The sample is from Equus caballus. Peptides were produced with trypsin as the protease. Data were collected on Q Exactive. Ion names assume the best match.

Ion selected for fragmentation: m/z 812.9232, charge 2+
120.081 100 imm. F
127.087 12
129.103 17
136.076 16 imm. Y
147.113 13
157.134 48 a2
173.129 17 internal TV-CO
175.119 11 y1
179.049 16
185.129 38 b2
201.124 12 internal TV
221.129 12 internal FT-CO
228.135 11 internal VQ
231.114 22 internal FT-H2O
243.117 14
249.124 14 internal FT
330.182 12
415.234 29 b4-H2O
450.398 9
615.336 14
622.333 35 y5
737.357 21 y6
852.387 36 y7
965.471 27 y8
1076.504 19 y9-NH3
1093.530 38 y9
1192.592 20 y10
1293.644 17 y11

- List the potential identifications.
  AIFTVQLDDYLNGR (prob. 99%)

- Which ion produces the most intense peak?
  The peak at m/z 120.081 is assigned to imm. F, which represents the immonium ion of phenylalanine.

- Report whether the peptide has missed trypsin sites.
  No missed sites.

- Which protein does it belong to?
  Gelsolin (GSN, Q28372), residues 78 to 91; number of other genes with the same peptide: 1.